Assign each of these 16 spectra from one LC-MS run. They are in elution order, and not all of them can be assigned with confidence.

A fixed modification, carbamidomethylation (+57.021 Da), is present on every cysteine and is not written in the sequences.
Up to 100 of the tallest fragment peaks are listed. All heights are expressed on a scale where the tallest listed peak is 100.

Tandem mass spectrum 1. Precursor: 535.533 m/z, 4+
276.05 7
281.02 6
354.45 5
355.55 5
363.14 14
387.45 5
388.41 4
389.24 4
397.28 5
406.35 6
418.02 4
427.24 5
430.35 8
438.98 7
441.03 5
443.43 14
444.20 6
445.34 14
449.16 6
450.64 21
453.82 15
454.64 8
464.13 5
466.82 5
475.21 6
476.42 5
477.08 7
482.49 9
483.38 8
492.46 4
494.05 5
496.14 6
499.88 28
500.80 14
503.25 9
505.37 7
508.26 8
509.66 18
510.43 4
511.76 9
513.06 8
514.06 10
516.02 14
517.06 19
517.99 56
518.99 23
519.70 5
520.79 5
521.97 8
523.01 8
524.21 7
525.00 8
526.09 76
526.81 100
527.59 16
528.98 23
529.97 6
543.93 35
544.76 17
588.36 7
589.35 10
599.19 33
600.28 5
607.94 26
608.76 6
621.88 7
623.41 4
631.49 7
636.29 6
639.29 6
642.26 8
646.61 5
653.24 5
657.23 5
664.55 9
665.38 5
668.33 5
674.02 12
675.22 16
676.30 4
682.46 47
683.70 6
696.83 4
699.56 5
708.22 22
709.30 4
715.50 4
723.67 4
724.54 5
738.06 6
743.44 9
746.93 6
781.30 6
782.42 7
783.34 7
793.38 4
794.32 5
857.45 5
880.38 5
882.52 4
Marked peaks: 363.14 y10+++ or b7++, 443.43 y12+++, 517.99 b10-H2O++, 526.81 b10++, 543.93 y10++, 588.36 y4, 607.94 y11++, 664.55 y12++, 674.02 b14-H2O++, 675.22 y5, 676.30 y5 isotope, 708.22 y13++, 743.44 y14++
Candidate: QGRPTLASIQPGGTVSFEHR as its M+1 isotope - 99%

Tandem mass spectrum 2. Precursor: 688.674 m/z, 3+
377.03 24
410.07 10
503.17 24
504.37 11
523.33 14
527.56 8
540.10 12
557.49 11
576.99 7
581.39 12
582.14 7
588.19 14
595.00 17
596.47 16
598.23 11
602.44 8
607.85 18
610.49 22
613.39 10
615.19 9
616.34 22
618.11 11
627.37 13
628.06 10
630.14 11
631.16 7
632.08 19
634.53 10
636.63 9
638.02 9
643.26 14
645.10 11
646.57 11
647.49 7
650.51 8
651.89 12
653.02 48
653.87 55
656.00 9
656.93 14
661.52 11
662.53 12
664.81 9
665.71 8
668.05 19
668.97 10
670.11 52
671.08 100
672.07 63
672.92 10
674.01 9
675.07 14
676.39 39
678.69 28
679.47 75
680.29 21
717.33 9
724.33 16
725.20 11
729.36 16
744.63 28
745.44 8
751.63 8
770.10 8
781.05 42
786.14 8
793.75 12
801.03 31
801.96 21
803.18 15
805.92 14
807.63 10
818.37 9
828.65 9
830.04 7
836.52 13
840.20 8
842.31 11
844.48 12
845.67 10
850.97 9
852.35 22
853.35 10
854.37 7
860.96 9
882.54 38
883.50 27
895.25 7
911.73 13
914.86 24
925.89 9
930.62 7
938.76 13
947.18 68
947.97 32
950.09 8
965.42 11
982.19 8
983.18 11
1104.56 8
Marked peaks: 503.17 y5, 610.49 b11++, 616.34 y6, 651.89 y12++, 668.05 b12++, 724.33 b13++, 729.36 y7, 744.63 y14++, 781.05 b14++, 801.03 y15++, 844.48 y8, 882.54 y16++, 930.62 b17++, 947.18 y17++
Candidate: VAEYLNAHTGYDLLPDSGK as its M+1 isotope - 99%

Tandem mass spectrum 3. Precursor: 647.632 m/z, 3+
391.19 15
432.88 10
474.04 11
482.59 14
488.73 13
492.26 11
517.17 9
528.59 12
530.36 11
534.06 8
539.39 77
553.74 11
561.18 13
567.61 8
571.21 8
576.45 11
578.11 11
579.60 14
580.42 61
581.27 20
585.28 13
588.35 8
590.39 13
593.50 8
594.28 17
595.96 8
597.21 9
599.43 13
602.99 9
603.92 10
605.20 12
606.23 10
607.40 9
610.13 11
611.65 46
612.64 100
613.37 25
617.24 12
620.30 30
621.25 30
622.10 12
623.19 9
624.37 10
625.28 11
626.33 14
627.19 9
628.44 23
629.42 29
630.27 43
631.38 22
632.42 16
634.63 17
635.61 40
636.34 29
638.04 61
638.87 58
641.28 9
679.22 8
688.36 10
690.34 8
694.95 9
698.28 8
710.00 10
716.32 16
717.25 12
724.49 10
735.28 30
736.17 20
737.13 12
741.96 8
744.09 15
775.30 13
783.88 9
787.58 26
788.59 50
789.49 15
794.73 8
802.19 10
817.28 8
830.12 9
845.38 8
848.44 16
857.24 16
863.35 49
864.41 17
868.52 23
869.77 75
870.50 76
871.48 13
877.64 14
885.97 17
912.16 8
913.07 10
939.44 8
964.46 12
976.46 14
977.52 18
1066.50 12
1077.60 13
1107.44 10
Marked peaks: 391.19 y3, 488.73 b9++, 492.26 y4, 539.39 y10++ or b10++, 612.64 y11++, 716.32 b7, 735.28 y7, 775.30 b15++, 863.35 y8 or b8, 877.64 y16++, 964.46 y9, 976.46 b9, 1077.60 y10 or b10
Candidate: VSDDEVAFLTQGDATDEK as its M+1 isotope - 99%

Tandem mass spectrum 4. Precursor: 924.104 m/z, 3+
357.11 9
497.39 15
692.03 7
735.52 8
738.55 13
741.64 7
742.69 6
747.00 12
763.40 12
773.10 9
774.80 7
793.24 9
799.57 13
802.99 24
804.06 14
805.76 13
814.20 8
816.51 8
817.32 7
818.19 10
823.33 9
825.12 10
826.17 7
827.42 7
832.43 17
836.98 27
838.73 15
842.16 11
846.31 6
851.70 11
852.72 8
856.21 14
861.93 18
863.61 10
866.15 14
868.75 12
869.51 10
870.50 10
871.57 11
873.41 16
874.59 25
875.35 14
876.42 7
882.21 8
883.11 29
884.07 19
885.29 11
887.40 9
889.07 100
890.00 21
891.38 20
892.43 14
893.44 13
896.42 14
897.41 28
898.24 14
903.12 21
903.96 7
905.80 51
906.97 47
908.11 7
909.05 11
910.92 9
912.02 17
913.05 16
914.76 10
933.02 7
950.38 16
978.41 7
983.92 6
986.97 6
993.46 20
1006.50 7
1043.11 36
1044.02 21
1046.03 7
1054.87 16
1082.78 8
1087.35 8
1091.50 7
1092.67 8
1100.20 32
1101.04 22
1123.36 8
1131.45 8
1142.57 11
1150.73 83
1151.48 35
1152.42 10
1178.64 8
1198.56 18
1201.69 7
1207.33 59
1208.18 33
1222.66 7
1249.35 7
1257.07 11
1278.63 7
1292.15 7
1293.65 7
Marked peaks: 357.11 b4, 738.55 y6 or y12-NH3++, 747.00 y12++, 868.75 y14++, 870.50 b9, 950.38 y15++, 1043.11 y17++, 1100.20 y18++, 1150.73 y19++ or y9, 1207.33 y20++, 1292.15 y22++
Candidate: VSAVLTNGQYMLNLDCDHYINNSK as its M+1 isotope - 98%

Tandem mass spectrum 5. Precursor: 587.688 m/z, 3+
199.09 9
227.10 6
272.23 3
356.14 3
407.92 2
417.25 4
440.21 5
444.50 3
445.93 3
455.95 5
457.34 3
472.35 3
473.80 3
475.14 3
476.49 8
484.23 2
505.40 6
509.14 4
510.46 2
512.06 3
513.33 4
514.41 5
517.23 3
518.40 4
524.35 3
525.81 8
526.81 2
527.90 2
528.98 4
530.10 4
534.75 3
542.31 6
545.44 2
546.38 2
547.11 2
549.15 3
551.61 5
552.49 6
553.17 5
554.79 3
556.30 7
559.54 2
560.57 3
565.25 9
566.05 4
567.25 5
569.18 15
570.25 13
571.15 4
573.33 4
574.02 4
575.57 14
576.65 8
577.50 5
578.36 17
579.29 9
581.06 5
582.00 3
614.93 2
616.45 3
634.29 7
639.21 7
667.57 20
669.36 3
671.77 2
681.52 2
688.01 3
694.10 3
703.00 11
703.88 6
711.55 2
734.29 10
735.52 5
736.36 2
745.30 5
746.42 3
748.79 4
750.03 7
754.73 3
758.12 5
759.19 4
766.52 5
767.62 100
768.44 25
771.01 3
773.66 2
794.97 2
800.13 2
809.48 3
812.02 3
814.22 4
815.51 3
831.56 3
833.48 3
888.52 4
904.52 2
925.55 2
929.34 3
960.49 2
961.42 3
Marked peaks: 199.09 a2, 227.10 b2, 476.49 y8++, 484.23 b5, 525.81 y9++, 667.57 y12++, 703.00 y13++, 767.62 y14++, 809.48 b8
Candidate: LIEAGLLVHPFVPLNK as its M+1 isotope - 99%

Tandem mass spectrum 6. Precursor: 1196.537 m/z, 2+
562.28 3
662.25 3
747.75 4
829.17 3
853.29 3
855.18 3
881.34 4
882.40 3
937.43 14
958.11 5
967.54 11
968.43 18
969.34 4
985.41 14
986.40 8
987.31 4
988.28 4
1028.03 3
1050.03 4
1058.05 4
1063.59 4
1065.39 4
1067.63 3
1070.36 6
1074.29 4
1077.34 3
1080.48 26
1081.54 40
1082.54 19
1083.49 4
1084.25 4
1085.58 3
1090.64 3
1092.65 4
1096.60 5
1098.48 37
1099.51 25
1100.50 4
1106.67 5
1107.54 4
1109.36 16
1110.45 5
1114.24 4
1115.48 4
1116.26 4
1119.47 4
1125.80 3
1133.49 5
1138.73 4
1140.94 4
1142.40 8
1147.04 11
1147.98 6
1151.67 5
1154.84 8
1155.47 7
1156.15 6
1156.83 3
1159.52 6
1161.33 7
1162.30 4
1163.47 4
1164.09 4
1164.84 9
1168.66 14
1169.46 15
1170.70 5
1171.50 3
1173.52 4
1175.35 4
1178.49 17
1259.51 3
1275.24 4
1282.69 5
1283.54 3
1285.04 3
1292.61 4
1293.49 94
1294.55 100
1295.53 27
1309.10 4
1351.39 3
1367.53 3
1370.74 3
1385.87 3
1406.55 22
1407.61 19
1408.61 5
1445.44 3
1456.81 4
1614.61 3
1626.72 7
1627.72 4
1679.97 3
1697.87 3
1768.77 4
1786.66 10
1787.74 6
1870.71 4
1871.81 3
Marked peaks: 881.34 y8, 968.43 b8-NH3, 969.34 b8-NH3 isotope, 985.41 b8, 986.40 b8 isotope, 1080.48 b9-H2O, 1081.54 b9-NH3, 1082.54 b9-NH3 isotope, 1098.48 b9, 1099.51 b9 isotope, 1109.36 y10, 1110.45 y10 isotope, 1178.49 b10-NH3, 1282.69 b11, 1283.54 b11 isotope, 1293.49 y12, 1406.55 y13, 1407.61 y13 isotope, 1626.72 y15, 1627.72 y15 isotope, 1768.77 y16-H2O, 1786.66 y16, 1787.74 y16 isotope, 1870.71 b17, 1871.81 b17 isotope
Candidate: YINTLCGYIPSPMGESSVDCK as its M+1 isotope - 90%

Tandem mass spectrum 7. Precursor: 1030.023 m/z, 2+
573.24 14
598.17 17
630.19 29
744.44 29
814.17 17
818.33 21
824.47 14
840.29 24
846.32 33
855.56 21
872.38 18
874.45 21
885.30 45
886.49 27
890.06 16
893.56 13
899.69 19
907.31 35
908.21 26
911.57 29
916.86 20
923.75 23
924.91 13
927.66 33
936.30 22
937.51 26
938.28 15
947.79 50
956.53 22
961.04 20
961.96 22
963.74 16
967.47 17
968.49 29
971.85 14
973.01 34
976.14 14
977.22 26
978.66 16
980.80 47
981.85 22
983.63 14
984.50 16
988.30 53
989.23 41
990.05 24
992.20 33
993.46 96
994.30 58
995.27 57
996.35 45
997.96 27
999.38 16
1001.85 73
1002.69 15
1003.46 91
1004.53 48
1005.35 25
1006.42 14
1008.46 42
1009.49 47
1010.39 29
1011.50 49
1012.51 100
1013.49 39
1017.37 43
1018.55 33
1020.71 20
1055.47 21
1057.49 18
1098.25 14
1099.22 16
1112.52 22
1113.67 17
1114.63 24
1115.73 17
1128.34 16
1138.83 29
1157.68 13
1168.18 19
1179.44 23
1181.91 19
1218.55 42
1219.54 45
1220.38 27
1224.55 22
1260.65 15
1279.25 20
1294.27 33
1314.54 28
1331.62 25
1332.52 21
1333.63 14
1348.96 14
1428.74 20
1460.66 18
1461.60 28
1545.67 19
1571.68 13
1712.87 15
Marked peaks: 573.24 y5, 598.17 b6, 630.19 y6, 744.44 y7, 840.29 b8, 872.38 y8, 927.66 b9 or y18-H2O++, 1003.46 y9, 1004.53 y9 isotope, 1020.71 precursor-H2O++, 1055.47 b10, 1218.55 y11, 1314.54 b12, 1331.62 y12, 1332.52 y12 isotope, 1428.74 b13, 1460.66 y13
Candidate: WGGALLELSQMQNGPESLK as its M+1 isotope - 99%

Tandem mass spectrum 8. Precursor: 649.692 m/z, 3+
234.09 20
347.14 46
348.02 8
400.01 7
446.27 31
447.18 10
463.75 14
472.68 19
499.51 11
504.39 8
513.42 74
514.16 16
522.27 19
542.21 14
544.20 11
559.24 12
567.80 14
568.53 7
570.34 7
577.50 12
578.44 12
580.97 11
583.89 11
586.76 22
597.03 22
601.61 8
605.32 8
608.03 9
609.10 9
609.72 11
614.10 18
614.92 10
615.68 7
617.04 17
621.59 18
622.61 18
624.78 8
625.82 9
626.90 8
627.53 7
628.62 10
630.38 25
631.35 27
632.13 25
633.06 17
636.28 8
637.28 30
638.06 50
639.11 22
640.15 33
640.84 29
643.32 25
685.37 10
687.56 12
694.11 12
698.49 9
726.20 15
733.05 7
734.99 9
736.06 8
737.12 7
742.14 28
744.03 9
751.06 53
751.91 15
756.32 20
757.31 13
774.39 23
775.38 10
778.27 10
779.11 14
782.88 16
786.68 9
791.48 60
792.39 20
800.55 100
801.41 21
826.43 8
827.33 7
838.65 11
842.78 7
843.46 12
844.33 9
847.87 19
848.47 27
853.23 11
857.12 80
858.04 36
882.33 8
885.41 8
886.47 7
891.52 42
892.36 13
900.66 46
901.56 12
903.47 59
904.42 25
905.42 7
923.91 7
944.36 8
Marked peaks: 234.09 y2, 347.14 y3, 446.27 y4, 447.18 y4 isotope, 472.68 b9++, 513.42 b10-H2O++, 522.27 b10++, 559.24 y5, 586.76 b11++, 630.38 b12++, 687.56 y6, 751.06 b14++, 774.39 y7, 775.38 y7 isotope, 791.48 b15-H2O++, 800.55 b15++, 843.46 b8, 857.12 b16++, 885.41 y8-H2O, 891.52 b17-H2O++, 900.66 b17++, 903.47 y8, 904.42 y8 isotope, 944.36 b9
Candidate: SHFSSLLATVESQLVLSK as its M+1 isotope - 99%

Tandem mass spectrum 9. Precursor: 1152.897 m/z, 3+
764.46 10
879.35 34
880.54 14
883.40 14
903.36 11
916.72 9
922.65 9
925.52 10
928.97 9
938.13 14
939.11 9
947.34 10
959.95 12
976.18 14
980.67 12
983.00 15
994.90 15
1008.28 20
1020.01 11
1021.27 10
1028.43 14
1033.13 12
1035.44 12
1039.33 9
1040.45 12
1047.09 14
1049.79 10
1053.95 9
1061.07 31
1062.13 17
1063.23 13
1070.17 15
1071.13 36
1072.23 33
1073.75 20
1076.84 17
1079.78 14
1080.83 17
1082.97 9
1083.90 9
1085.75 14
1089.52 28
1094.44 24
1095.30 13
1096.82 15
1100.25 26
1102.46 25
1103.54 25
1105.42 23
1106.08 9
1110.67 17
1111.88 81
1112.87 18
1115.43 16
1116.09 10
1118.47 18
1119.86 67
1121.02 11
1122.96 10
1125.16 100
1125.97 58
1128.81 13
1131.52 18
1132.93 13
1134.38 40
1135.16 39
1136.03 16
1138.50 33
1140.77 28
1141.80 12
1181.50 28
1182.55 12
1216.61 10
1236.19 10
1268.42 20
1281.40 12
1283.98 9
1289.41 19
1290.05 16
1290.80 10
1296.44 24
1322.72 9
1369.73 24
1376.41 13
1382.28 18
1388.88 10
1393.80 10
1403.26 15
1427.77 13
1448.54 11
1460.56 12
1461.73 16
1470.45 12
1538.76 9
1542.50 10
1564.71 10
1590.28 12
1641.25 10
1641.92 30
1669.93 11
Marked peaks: -
Candidate: no reliable match

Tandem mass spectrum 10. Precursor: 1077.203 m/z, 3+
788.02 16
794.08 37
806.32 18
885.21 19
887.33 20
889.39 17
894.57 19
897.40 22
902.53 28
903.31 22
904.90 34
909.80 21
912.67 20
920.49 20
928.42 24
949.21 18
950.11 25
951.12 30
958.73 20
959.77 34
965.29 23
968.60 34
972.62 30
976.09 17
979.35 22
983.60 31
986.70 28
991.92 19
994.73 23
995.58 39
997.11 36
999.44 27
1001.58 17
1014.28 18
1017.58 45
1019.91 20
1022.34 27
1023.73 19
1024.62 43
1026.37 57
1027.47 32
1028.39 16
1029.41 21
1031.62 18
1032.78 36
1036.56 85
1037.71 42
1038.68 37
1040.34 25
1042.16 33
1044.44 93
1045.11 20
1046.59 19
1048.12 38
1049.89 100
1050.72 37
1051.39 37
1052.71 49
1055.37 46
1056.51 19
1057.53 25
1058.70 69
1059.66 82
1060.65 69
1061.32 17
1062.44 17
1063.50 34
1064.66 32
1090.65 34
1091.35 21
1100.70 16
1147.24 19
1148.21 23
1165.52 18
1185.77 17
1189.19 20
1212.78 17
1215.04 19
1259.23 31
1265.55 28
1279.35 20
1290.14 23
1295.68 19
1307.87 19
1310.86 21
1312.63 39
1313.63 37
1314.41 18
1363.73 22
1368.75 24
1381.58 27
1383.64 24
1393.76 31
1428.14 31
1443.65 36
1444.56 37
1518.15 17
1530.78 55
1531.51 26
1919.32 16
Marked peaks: 902.53 b16++, 950.11 b17-H2O++, 968.60 y16++, 1052.71 y9, 1295.68 y11-NH3, 1312.63 y11, 1313.63 y11 isotope, 1381.58 y23++, 1428.14 b25++
Candidate: LAVAINDLMQSHFSEFLPYSNAYLEVEK as its M+1 isotope - 55%

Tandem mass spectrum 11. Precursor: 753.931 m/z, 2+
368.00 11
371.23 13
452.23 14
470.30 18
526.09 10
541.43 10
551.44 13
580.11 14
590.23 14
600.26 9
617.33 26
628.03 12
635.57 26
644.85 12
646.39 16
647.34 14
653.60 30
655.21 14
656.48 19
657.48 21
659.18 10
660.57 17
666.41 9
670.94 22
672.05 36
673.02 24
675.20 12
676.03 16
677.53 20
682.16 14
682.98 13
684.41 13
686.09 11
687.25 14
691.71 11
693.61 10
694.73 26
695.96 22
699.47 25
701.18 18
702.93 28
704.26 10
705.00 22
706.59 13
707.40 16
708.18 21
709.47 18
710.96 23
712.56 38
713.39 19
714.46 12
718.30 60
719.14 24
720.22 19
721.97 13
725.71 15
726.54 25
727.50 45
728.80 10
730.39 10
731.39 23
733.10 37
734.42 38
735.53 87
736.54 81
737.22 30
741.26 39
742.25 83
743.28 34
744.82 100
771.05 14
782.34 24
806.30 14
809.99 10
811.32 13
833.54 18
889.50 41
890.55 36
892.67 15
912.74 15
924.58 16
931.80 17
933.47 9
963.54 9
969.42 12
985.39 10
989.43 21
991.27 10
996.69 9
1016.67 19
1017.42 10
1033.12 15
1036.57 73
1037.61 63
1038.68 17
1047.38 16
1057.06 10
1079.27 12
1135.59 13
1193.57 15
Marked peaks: 371.23 b4, 452.23 b5-H2O, 470.30 b5, 617.33 b6, 653.60 y11++, 718.30 y12++, 742.25 y6, 743.28 y6 isotope, 744.82 precursor-H2O++, 889.50 y7, 1036.57 y8, 1135.59 y9
Candidate: AEIGVFFPMIILR as its M+1 isotope - 98%

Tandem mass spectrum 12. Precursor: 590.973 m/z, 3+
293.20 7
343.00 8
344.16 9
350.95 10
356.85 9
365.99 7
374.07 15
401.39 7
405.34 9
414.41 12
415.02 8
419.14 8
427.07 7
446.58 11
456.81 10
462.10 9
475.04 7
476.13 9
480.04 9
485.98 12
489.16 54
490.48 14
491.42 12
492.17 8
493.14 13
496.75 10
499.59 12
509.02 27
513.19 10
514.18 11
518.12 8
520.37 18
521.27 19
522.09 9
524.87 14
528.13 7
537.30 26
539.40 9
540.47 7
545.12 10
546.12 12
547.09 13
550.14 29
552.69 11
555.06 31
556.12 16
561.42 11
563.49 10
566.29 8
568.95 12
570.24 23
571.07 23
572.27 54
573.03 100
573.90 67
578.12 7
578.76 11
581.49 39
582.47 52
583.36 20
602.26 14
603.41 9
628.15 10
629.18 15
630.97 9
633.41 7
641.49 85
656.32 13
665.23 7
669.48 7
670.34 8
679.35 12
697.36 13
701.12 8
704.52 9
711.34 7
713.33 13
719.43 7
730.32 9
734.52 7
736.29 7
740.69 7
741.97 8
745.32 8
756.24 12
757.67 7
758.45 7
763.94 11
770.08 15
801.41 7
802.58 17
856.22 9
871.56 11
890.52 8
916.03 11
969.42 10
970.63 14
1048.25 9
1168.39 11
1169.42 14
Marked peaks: 374.07 y4, 401.39 y8++, 489.16 y5, 513.19 b5, 514.18 y10++, 572.27 y11++, 602.26 y6, 628.15 b6, 629.18 y12++, 641.49 b12++, 713.33 y7-NH3, 730.32 y7, 734.52 b14++, 770.08 b15++, 801.41 y8, 856.22 b8, 969.42 b9, 1168.39 b11
Candidate: ANDIVDDLLAQIDAAGR as its M+1 isotope - 99%

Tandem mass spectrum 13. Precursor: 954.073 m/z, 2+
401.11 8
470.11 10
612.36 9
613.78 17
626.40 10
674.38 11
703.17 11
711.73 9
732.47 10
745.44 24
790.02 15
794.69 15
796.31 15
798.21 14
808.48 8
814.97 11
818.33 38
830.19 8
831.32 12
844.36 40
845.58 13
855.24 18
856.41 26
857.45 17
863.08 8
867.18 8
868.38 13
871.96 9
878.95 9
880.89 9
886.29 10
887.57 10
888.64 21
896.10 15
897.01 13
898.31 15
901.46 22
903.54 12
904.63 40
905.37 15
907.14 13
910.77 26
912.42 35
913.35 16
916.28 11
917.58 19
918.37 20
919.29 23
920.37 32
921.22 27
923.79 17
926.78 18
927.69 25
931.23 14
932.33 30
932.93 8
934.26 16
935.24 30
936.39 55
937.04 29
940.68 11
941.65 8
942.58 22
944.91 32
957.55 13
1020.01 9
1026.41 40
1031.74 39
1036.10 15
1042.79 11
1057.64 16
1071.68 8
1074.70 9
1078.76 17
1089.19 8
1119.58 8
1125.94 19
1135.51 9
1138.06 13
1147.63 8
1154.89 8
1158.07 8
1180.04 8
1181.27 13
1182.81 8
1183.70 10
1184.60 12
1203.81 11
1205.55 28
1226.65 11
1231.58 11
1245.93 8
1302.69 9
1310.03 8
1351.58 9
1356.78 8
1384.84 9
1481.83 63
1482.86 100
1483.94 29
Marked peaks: 401.11 y3, 674.38 y6, 745.44 y7, 808.48 a8, 818.33 b8-H2O, 844.36 y8, 944.91 precursor-H2O++, 957.55 y9, 1183.70 y11, 1384.84 y13, 1481.83 y14
Candidate: LPTLPNSLLLVAASDLLR as its M+1 isotope - 99%

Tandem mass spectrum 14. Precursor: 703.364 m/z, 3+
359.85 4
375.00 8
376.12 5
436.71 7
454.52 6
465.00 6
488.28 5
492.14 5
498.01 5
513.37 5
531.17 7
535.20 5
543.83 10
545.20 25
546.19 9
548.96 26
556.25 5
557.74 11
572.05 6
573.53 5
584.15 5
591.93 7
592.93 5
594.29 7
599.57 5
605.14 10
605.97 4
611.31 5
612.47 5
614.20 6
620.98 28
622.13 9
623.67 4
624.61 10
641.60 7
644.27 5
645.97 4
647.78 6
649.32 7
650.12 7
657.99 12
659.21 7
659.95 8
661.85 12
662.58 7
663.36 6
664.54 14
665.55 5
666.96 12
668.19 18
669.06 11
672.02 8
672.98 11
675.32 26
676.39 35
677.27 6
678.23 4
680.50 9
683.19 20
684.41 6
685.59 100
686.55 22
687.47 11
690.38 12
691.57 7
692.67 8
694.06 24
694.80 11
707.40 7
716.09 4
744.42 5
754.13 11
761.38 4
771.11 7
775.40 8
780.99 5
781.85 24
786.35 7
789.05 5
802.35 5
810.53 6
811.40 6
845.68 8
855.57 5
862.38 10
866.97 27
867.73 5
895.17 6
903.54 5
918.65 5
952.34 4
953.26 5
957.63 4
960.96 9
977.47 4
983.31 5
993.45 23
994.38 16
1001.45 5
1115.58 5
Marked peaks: 488.28 y4, 531.17 b6, 545.20 y5, 546.19 y5 isotope, 548.96 b12-H2O++, 557.74 b12++, 657.99 b14-H2O++, 661.85 y12++, 666.96 b14++, 676.39 y6, 677.27 y6 isotope, 775.40 y7, 781.85 b16++, 786.35 b9, 862.38 y8, 866.97 b18++, 993.45 y9, 994.38 y9 isotope, 1001.45 b11
Candidate: SGSEGIAAINTIMSVMGIDLK as its M+1 isotope - 99%

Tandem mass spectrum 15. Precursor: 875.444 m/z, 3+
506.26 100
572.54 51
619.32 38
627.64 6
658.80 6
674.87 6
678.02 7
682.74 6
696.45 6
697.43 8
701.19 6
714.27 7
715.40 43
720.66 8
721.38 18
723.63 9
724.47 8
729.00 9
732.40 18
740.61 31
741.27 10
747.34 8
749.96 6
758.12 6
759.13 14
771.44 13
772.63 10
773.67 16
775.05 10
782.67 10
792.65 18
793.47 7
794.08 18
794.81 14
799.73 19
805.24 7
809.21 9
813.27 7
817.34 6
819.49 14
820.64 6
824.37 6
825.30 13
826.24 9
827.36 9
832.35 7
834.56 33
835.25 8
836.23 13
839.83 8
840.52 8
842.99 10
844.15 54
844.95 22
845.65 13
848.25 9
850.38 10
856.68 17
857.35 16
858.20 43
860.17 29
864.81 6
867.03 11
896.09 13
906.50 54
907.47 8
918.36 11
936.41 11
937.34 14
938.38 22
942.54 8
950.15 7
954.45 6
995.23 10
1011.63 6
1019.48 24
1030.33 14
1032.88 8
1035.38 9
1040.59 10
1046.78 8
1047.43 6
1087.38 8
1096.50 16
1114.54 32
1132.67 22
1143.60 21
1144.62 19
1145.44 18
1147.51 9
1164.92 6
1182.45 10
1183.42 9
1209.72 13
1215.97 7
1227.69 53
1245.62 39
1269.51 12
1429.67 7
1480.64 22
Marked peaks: 674.87 b13-H2O++, 678.02 y12++, 721.38 y13++, 740.61 b14++, 771.44 y7, 794.81 y14++, 805.24 b8, 844.15 y15++, 936.41 b9, 938.38 y17++, 995.23 y18++, 1035.38 b10, 1047.43 y9, 1182.45 b11, 1183.42 b11 isotope, 1269.51 b12
Candidate: EAYGDVLGMVFSPIPFQ[+0.9840]PDDLLAK as its M+1 isotope - 35%; or EAYGDVLGMVFSPIPFQPDDLLAK as its M+2 isotope - 20%
The 1 Da shift has two readings: isotope or deamidation.

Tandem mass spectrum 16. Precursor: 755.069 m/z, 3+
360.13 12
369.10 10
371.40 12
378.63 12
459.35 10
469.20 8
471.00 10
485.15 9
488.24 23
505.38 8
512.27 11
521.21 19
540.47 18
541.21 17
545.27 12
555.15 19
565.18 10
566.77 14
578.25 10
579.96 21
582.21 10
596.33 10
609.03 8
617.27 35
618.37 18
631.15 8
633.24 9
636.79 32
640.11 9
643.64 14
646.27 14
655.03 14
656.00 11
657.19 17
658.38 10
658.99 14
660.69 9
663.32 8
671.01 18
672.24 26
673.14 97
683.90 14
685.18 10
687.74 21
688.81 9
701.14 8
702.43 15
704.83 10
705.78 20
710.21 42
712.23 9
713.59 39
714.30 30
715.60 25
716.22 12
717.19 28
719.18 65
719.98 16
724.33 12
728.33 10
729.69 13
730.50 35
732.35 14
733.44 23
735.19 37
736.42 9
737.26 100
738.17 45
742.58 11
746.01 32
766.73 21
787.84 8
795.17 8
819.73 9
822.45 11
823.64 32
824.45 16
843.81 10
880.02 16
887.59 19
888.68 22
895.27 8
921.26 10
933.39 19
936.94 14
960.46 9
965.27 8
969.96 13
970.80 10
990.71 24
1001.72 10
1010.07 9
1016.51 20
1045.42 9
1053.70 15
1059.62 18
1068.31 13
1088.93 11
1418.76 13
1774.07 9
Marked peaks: 360.13 b3 or y3, 488.24 y4, 579.96 b10++, 617.27 y5, 618.37 y5 isotope, 636.79 b11++, 701.14 b12-H2O++, 710.21 b12++, 716.22 b6, 730.50 y6, 766.73 b13++, 887.59 b15++, 990.71 y8, 1059.62 b9, 1418.76 b12, 1774.07 b15
Candidate: MLDDQIETIVLFLLEQQGR as its M+2 isotope - 90%

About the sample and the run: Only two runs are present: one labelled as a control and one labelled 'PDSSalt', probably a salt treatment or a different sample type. The protease used was trypsin. Fragmentation mode: CID. MS2 resolution: low (0.5 m/z tolerance).